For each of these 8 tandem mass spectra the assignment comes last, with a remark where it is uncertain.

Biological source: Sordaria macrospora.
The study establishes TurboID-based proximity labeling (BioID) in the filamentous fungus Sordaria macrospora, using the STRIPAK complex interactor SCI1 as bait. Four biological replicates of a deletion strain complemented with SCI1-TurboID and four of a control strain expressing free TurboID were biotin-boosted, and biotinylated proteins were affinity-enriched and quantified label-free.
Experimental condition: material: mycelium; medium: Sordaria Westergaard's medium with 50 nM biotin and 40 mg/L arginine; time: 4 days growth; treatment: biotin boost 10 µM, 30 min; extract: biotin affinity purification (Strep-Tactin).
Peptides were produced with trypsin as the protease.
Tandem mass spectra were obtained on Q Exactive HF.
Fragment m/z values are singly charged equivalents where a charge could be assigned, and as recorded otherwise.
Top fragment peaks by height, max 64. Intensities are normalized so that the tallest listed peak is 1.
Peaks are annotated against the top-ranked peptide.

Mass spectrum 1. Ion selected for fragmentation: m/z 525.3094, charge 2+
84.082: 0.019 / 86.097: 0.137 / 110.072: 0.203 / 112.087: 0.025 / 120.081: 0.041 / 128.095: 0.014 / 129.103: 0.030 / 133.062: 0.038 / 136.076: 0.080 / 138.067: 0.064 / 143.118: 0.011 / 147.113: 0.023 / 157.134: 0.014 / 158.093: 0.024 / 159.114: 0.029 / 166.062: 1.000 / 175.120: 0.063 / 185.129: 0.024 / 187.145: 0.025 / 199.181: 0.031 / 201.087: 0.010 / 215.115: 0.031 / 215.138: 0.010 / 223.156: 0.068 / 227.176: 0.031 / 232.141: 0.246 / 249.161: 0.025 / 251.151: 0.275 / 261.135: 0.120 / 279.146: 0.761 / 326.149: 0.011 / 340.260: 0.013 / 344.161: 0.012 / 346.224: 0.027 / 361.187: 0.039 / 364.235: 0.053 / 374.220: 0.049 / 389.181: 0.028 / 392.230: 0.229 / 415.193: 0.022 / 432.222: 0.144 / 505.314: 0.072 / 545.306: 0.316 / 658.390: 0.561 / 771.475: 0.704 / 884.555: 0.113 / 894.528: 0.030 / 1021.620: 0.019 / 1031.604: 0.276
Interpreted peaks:
* 86.097 = immonium L/I
* 110.072 = immonium H
* 112.087 = immonium R-NH3
* 138.067 = a1
* 157.134 = LA-CO internal
* 158.093 = y1-NH3
* 166.062 = b1
* 175.120 = y1
* 185.129 = LA internal
* 199.181 = II-CO internal
* 201.087 = AE internal
* 215.115 = y2-NH3
* 227.176 = II internal
* 232.141 = y2
* 251.151 = a2
* 261.135 = b2-H2O
* 279.146 = b2
* 340.260 = IIL internal
* 344.161 = y3-NH3
* 361.187 = y3
* 364.235 = a3
* 374.220 = b3-H2O
* 392.230 = b3
* 415.193 = y4-NH3
* 432.222 = y4
* 505.314 = b4
* 545.306 = y5
* 658.390 = y6
* 771.475 = y7
* 884.555 = y8
Candidate sequences:
1. [+27.9949]-HIILLAEGR (probable, 90%)
Modified residues: formylation on the N-terminus
Chemical formula: C47H80N14O13
Cleavages seen: 8 of 8

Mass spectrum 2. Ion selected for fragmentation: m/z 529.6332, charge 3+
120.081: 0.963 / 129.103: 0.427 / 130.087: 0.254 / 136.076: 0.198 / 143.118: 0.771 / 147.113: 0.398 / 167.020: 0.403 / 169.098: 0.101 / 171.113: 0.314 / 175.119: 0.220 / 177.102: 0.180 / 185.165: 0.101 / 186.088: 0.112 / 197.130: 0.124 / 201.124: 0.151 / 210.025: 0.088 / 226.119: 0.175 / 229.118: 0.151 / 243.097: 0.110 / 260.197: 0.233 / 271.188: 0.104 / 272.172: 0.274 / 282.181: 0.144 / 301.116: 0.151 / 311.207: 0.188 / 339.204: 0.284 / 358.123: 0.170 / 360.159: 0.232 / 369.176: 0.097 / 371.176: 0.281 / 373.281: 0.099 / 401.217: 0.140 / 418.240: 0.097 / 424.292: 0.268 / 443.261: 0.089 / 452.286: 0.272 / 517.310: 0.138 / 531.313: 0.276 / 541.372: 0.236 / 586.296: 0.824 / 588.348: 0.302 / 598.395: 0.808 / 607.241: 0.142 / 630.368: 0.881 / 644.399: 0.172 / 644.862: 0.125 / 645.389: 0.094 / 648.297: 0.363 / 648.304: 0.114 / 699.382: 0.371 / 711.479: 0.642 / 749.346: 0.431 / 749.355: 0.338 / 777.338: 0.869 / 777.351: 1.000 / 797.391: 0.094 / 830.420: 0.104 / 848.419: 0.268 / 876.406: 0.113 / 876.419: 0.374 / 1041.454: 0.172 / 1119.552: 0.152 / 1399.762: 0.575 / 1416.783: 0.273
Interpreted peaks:
* 129.103 = y1-H2O
* 130.087 = y1-NH3
* 143.118 = a2
* 147.113 = y1
* 171.113 = b2
* 226.119 = GPA internal
* 260.197 = y2
* 271.188 = y5^2+
* 282.181 = PAL internal
* 339.204 = IGPA internal
* 373.281 = y3
* 541.372 = y5
* 598.395 = y6
* 644.862 = y12^2+
* 711.479 = y7
* 749.355 = a7
* 777.351 = b7
* 848.419 = a8
* 876.419 = b8
* 1399.762 = y13-NH3
* 1416.783 = y13
Candidate sequences:
1. AVQNVNEVIGPALIK + a sodium ion in place of a proton (+21.982 Da) (site open) (probable, 90%)

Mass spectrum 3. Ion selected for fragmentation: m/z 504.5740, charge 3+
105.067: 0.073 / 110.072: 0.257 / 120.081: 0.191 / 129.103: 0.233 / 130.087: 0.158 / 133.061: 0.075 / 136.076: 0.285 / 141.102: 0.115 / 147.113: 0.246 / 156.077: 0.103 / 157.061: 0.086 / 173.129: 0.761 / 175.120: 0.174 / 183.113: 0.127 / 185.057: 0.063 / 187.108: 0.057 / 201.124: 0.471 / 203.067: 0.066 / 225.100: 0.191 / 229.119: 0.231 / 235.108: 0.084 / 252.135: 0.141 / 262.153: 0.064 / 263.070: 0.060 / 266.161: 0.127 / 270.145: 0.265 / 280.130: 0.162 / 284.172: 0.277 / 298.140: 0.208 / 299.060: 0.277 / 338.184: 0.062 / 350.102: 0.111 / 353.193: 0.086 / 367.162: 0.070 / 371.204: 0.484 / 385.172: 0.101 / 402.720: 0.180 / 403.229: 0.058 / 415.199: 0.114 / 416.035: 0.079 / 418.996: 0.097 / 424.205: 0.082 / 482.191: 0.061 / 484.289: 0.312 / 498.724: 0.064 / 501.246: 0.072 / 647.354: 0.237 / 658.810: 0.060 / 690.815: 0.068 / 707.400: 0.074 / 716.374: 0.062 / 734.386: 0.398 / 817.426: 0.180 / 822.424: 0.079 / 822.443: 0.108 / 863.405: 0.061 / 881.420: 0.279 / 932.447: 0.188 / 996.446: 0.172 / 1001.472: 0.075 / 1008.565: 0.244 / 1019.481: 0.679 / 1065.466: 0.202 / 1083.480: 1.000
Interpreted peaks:
* 110.072 = immonium H
* 129.103 = y1-H2O
* 130.087 = y1-NH3
* 136.076 = immonium Y
* 147.113 = y1
* 185.057 = SD-H2O internal
* 201.124 = a2
* 203.067 = SD internal
* 225.100 = SH internal
* 229.119 = b2
* 263.070 = DM[+15.9949] internal
* 266.161 = y2-H2O
* 284.172 = y2
* 298.140 = b3-H2O
* 338.184 = LSH internal
* 350.102 = SDM[+15.9949] internal
* 353.193 = y3-H2O
* 371.204 = y3
* 484.289 = y4
* 498.724 = y8^2+
* 501.246 = YLSH internal
* 647.354 = y5
* 716.374 = y6-H2O
* 734.386 = y6
* 817.426 = y7-CH4SO
* 863.405 = y7-H2O
* 881.420 = y7
* 932.447 = y8-CH4SO
* 996.446 = y8
* 1019.481 = y9-CH4SO
* 1065.466 = y9-H2O
* 1083.480 = y9
Candidate sequences:
1. [+27.9949]-ISSISDM[+15.9949]SYLSHK (uncertain, 50%)
2. ISS[+27.9949]ISDM[+15.9949]SYLSHK (outside chance, 30%)
3. IS[+27.9949]SISDM[+15.9949]SYLSHK (outside chance, 10%)
Localization is not certain.

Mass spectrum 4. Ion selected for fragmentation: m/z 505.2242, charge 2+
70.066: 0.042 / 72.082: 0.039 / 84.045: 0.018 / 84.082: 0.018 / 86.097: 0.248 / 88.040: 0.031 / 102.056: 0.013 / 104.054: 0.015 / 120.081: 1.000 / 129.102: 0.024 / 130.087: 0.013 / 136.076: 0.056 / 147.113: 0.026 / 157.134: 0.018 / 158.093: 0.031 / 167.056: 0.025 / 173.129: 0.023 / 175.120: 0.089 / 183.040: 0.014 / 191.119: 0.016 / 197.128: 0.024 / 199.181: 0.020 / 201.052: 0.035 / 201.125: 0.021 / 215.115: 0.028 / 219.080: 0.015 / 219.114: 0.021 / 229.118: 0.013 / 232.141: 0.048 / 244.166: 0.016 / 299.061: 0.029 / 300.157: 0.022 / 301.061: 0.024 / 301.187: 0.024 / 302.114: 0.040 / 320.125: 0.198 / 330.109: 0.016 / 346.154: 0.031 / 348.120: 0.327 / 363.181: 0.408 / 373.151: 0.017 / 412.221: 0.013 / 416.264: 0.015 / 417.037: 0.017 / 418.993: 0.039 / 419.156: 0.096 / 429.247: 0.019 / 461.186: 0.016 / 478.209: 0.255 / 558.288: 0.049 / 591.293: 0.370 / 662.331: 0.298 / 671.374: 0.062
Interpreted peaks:
* 86.097 = immonium L/I
* 88.040 = immonium D
* 104.054 = immonium M
* 120.081 = immonium F
* 158.093 = y1-NH3
* 175.120 = y1
* 183.040 = b2-H2O
* 191.119 = FA-CO internal
* 201.052 = b2
* 201.125 = LD-CO internal
* 215.115 = y2-NH3
* 219.114 = FA internal
* 229.118 = LD internal
* 232.141 = y2
* 300.157 = ALD internal
* 320.125 = a3
* 330.109 = b3-H2O
* 346.154 = y3-NH3
* 348.120 = b3
* 363.181 = y3
* 419.156 = b4
* 461.186 = y4-NH3
* 478.209 = y4
* 591.293 = y5
* 662.331 = y6
Candidate sequences:
1. [+27.9949]-GDFALDMGR (probable, 90%)
Modified residues: formylation on the N-terminus
Chemical formula: C42H64N12O15S
Cleavages seen: 7 of 8

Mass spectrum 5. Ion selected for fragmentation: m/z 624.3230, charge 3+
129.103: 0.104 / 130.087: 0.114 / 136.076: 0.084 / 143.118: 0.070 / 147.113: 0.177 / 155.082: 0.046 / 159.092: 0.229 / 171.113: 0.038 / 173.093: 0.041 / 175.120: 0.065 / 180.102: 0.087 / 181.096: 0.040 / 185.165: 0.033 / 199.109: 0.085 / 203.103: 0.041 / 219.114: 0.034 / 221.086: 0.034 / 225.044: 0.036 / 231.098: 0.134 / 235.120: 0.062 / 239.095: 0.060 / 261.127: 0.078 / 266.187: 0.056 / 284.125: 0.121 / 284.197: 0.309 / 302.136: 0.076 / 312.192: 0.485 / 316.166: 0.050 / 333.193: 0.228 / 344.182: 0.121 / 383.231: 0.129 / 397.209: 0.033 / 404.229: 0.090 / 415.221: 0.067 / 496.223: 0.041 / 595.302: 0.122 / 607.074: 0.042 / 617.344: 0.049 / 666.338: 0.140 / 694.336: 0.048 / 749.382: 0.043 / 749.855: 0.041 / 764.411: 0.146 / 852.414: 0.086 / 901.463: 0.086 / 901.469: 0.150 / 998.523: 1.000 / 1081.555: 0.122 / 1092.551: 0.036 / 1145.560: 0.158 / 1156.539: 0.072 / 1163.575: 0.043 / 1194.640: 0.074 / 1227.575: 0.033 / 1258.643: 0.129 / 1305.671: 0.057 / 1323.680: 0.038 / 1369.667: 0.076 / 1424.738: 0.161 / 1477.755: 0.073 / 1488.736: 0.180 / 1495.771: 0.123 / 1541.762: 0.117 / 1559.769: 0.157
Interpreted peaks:
* 129.103 = y1-H2O
* 130.087 = y1-NH3
* 147.113 = y1
* 155.082 = AT-H2O internal
* 159.092 = immonium W
* 171.113 = a2
* 173.093 = AT internal
* 181.096 = b2-H2O
* 199.109 = b2
* 203.103 = TE-CO internal
* 231.098 = TE internal
* 235.120 = PH internal
* 261.127 = LM[+15.9949] internal
* 284.125 = ATE-H2O internal
* 284.197 = a3
* 302.136 = ATE internal
* 312.192 = b3
* 316.166 = y2-NH3
* 333.193 = y2
* 344.182 = TEL internal
* 383.231 = b4
* 404.229 = y3
* 415.221 = LATE internal
* 595.302 = PHFNV internal
* 617.344 = y5
* 666.338 = PHFNVA internal
* 764.411 = y6
* 901.469 = y7
* 998.523 = y8
* 1081.555 = y9-CH4SO
* 1145.560 = y9
* 1194.640 = y10-CH4SO
* 1258.643 = y10
* 1323.680 = y11-CH4SO
* 1369.667 = y11-H2O
* 1424.738 = y12-CH4SO
* 1488.736 = y12
* 1495.771 = y13-CH4SO
* 1541.762 = y13-H2O
* 1559.769 = y13
Candidate sequences:
1. [+27.9949]-LGLATELM[+15.9949]PHFNVAWK (probable, 90%)
Modified residues: formylation on the N-terminus and oxidation on M8
Chemical formula: C87H131N21O23S
Cleavages seen: 12 of 15

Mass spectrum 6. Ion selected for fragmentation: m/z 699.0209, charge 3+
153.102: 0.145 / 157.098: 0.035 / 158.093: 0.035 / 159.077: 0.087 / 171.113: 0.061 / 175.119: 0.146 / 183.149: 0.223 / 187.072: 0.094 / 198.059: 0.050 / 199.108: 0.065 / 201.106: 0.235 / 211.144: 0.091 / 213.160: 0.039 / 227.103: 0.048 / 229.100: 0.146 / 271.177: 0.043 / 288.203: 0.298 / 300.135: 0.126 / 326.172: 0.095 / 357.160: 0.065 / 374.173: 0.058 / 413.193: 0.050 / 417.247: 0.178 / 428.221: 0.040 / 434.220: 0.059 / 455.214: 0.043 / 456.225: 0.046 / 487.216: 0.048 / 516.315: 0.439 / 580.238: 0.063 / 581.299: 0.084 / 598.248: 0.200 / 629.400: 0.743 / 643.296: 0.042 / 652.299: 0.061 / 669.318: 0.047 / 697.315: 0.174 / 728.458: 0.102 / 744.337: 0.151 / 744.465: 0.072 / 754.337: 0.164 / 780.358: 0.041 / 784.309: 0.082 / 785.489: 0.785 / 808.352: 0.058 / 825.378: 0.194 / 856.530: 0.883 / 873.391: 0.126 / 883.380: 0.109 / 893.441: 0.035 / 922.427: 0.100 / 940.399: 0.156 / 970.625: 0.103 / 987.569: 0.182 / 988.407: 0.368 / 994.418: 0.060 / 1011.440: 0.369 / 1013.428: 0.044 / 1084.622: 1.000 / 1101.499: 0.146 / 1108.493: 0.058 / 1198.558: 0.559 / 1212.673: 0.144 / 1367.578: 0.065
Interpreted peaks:
* 157.098 = VG internal
* 158.093 = y1-NH3
* 159.077 = a2
* 171.113 = PT-CO internal
* 175.119 = y1
* 187.072 = b2
* 199.108 = PT internal
* 201.106 = PM-CO internal
* 213.160 = VL internal
* 229.100 = PM internal
* 271.177 = y2-NH3
* 288.203 = y2
* 300.135 = APM internal
* 357.160 = GAPM internal
* 417.247 = y3
* 456.225 = PMAGV internal
* 516.315 = y4
* 598.248 = PTD[-18.0106]SSQ internal
* 629.400 = y5
* 784.309 = b8
* 785.489 = y7
* 856.530 = y8
* 883.380 = b9
* 940.399 = b10
* 987.569 = y9
* 994.418 = b11-NH3
* 1011.440 = b11
* 1084.622 = y10
* 1108.493 = b12
* 1212.673 = y12
* 1367.578 = b15
Candidate sequences:
1. ADPTD[-18.0106]SSQVGAPMAGVLVELR (uncertain, 55%)
2. ADPTDS[-18.0106]SQVGAPMAGVLVELR (outside chance, 10%)
3. ADPTDSS[-18.0106]QVGAPMAGVLVELR (outside chance, 10%)
4. AD[-18.0106]PTDSSQVGAPMAGVLVELR (outside chance, 5%)
Localization is not certain.

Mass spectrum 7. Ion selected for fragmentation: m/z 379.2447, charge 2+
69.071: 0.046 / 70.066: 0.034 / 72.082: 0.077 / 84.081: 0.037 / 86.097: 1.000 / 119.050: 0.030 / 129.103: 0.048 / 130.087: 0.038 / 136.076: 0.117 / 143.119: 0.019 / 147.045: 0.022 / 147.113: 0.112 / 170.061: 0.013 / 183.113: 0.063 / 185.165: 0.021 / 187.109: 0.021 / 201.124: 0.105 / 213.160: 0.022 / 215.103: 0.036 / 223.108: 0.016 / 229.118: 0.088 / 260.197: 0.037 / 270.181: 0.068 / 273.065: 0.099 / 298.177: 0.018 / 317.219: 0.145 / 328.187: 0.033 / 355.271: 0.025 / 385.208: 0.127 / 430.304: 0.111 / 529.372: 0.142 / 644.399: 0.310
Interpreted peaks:
* 72.082 = immonium V
* 84.081 = immonium K-NH3
* 86.097 = immonium L/I
* 129.103 = y1-H2O
* 130.087 = y1-NH3
* 147.113 = y1
* 185.165 = VL-CO internal
* 187.109 = DV-CO internal
* 201.124 = a2
* 213.160 = VL internal
* 215.103 = DV internal
* 229.118 = b2
* 260.197 = y2
* 270.181 = VLG internal
* 317.219 = y3
* 328.187 = b3
* 385.208 = DVLG internal
* 430.304 = y4
* 529.372 = y5
* 644.399 = y6
Candidate sequences:
1. IDVLGIK (secure, 99%)
Modified residues: none
Chemical formula: C35H64N8O10
Cleavages seen: 6 of 6

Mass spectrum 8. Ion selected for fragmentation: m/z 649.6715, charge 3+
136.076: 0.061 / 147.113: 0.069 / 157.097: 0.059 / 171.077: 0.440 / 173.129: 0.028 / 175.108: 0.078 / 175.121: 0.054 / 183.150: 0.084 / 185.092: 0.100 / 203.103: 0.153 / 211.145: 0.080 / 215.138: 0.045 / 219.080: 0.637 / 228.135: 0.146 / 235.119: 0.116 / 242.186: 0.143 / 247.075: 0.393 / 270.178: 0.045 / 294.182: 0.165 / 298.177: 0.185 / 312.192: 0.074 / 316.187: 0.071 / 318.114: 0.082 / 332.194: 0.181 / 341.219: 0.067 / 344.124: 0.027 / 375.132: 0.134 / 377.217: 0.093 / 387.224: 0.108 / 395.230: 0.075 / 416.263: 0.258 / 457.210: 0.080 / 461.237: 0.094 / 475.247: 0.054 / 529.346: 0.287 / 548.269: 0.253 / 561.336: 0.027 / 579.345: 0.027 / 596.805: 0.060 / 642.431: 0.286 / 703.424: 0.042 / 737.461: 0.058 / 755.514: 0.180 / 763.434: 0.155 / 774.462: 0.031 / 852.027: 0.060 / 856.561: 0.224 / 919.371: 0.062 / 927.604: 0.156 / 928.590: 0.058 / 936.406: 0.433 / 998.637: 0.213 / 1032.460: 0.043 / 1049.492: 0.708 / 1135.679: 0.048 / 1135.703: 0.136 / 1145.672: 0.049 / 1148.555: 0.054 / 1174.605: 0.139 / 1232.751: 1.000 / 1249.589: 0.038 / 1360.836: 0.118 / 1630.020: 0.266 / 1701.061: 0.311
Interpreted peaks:
* 136.076 = immonium Y
* 147.113 = y1
* 175.108 = a2
* 185.092 = b2-H2O
* 203.103 = b2
* 294.182 = PLT-H2O internal
* 298.177 = b3-H2O
* 312.192 = PLT internal
* 316.187 = b3
* 332.194 = y3
* 387.224 = b4
* 461.237 = y4
* 548.269 = y5
* 579.345 = b6-H2O
* 936.406 = y8
* 1032.460 = y9-NH3
* 1049.492 = y9
* 1148.555 = y10
Candidate sequences:
1. TTLAPLTTVID[-18.0106]QYSEGQK (probable, 85%)
Modified residues: dehydration on D11
Chemical formula: C86H139N21O30
Cleavages seen: 10 of 17